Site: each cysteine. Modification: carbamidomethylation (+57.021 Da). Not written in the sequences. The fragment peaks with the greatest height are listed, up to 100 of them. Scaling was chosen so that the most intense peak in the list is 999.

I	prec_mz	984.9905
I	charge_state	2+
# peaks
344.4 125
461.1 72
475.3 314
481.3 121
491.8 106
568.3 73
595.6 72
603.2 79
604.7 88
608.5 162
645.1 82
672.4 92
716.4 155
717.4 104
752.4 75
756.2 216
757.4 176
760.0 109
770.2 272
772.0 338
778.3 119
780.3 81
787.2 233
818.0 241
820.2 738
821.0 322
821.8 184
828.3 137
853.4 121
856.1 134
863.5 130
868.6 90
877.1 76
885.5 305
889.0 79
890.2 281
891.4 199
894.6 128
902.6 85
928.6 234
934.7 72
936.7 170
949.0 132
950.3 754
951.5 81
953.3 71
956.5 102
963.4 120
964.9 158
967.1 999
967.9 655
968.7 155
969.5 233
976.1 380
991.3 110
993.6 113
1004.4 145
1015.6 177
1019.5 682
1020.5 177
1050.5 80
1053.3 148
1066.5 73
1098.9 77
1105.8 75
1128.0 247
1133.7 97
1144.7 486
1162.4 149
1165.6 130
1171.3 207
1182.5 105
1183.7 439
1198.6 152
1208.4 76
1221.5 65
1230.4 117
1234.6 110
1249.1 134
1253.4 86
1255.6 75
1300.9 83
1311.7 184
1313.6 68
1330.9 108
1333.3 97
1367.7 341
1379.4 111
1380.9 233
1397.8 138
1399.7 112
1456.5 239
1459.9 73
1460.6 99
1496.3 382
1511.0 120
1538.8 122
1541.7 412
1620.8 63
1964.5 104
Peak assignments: 475.3 [y4], 603.2 [y5], 716.4 [y6], 863.5 [y7], 1019.5 [y9], 1182.5 [y10], 1397.8 [y12], 1541.7 [y14], 828.3 [y15^2], 787.2 [b8], 950.3 [b9], 1253.4 [b12], 976.1 [precursor-H2O^2], 951.5 [b9+i], 1020.5 [y9+i]
Interpretation: AEINSGSQYGVM(+15.99)IQNTIK, 99%
Modified residues: oxidation on M12 | Chemical formula: C83H137N23O30S | Monoisotopic mass: 1967.9622 Da | Cleavages seen: 9 of 17 | Order not fixed by the main ion series: A1-I3, S5-G6, S7-Q8, G10-V11, N15-K18

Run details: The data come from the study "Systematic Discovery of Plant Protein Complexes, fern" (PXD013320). The sample originates from Ceratopteris richardii. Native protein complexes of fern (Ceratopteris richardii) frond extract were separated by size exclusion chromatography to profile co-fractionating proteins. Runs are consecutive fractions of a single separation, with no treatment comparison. Sample conditions: run type: fraction series; material: frond extract; extract: native extract, size exclusion chromatography. Cleaved with trypsin. MS used: Orbitrap Fusion. Low-resolution MS/MS; allow 0.5 m/z on fragment masses.